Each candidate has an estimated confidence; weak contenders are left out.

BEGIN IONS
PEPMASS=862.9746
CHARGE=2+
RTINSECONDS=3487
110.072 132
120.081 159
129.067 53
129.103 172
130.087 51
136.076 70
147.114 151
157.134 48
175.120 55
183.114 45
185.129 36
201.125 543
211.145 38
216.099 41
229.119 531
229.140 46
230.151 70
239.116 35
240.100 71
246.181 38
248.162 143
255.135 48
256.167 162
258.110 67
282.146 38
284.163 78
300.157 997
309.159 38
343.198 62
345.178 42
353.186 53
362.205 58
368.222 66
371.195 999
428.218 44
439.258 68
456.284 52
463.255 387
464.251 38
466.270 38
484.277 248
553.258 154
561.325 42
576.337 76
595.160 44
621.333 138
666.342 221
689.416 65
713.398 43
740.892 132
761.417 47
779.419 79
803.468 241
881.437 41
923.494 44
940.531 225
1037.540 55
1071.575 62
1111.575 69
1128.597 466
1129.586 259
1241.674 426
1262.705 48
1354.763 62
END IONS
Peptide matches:
* DLAAILGMHNLITNTK, probability 99%
Modifications: none
Molecular formula: C75H129N21O23S
Monoisotopic mass: 1723.9291 Da
Error: +3.2 ppm
Share of listed intensity explained: 77%
Cleavages seen: 14 of 15
Protein's organism: Homo sapiens
Precursor neutral mass: 1723.935 Da
Order not fixed by the main ion series: D1-L2
Assigned peaks: 110.07 -> Imm-H; 129.10 -> y1-H2O; 130.09 -> y1-NH3; 147.11 -> y1; 157.13 -> int LA-CO; 185.13 -> int LA; 201.13 -> a2; 216.10 -> int TN; 229.12 -> b2; 230.15 -> y2-H2O; 248.16 -> y2; 256.17 -> int LAA; 282.15 -> b3-H2O; 300.16 -> b3; 343.20 -> a4; 345.18 -> y3-NH3; 353.19 -> b4-H2O; 362.21 -> y3; 371.20 -> b4; 456.28 -> a5; 463.26 -> y4; 466.27 -> b5-H2O; 484.28 -> b5; 576.34 -> y5; 621.33 -> y11^2+; 689.42 -> y6; 713.40 -> y13^2+; 803.47 -> y7; 923.49 -> y8-NH3; 940.53 -> y8; 1071.58 -> y9; 1111.58 -> y10-NH3; 1128.60 -> y10; 1241.67 -> y11; 1262.71 -> b12; 1354.76 -> y12

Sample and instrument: The sample comes from Homo sapiens. Ions fragmented via HCD.